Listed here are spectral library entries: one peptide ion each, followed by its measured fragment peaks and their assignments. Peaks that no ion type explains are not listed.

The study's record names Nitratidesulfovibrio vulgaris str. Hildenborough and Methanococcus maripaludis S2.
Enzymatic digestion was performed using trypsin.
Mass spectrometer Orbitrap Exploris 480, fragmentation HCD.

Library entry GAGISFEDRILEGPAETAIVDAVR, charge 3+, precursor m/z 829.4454
101.071 11 a2
120.081 22 F immonium
175.120 14 y1
186.088 15 b3
345.226 16 y3
559.325 24 y5
571.316 13 y11²⁺
672.408 32 y6
743.449 29 y7
844.495 39 y8
973.537 26 y9
977.520 14 y18²⁺
1046.544 11 b10
1051.058 28 y19²⁺
1085.567 14 y20-H2O²⁺
1094.578 100 y20²⁺
1141.630 11 y11
1159.612 16 b11
1198.641 17 y12
1288.662 24 b12
1345.689 16 b13
Confidence: 90%

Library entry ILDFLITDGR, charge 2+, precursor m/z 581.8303
120.081 5 F immonium
175.119 2 y1
199.181 45 a2
201.124 1 internal LD-CO
227.176 17 b2
229.119 3 internal LD
232.141 24 y2
233.167 2 internal FL-CO
235.108 3 internal DF-CO
261.161 3 internal FL
263.103 4 internal DF
342.203 22 b3
347.168 3 y3
374.244 1 internal FLI
376.187 14 internal LDF
431.192 2 y4-NH3
448.216 22 y4
461.277 8 a4
489.273 10 b4
544.273 1 y5-NH3
561.300 46 y5
574.357 3 a5
602.360 4 b5
674.385 34 y6
821.454 33 y7
918.470 2 y8-H2O
919.460 2 y8-NH3
936.481 100 y8
1031.557 1 y9-H2O
1049.567 21 y9
Confidence: 99%

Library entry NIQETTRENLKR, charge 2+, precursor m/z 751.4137
101.072 3 Q immonium
112.087 2 R-NH3 immonium
175.120 46 y1
200.140 10 a2
356.195 3 b3
509.298 6 y8²⁺
530.341 7 y4
629.339 3 y10-NH3²⁺
637.850 4 y10²⁺
694.397 3 y11²⁺
742.402 32 parent-H2O²⁺
742.898 100 parent-NH3²⁺
972.487 6 b8
1000.556 5 y8-NH3
1086.527 3 b9
1129.614 6 y9-NH3
1199.612 2 b10
1257.681 6 y10-NH3
1327.703 37 b11
Confidence: 99%